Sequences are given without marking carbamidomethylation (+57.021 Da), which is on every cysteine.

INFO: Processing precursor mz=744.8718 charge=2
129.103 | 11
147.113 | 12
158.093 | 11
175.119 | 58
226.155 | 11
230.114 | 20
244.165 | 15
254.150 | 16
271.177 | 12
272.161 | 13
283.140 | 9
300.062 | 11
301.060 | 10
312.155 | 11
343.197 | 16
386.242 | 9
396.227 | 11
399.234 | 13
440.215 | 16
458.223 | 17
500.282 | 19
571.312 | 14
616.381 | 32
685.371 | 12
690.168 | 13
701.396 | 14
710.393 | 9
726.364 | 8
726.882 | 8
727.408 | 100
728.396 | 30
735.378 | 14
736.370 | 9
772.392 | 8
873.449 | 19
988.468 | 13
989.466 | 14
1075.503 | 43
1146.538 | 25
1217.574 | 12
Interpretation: GTIAASDTSGGAAGQPK
Match confidence: 99%
Mods: none
Formula: C60H101N19O25
Monoisotopic mass: 1487.7216 Da
Mass error: +5.0 ppm
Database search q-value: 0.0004
Taxon: Burkholderia thailandensis
Order not fixed by the main ion series: G1-I3, A13-Q15
Peaks accounted for: 129.103 -> y1-H2O, 147.113 -> y1, 226.155 -> y2-H2O, 230.114 -> int(AAS), 244.165 -> y2, 254.150 -> b3-H2O, 272.161 -> b3, 283.140 -> int(GQP), 343.197 -> b4, 396.227 -> b5-H2O, 500.282 -> y5, 571.312 -> y6, 685.371 -> y8, 772.392 -> y9, 873.449 -> y10, 988.468 -> y11, 989.466 -> b12, 1075.503 -> y12, 1146.538 -> y13, 1217.574 -> y14

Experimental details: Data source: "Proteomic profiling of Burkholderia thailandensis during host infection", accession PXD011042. The study covers Homo sapiens and Burkholderia thailandensis. Experimental condition: extract: total lysate (input); fraction: gel band 10. Peptides were generated by digestion with trypsin. Instrument for these spectra: Q Exactive.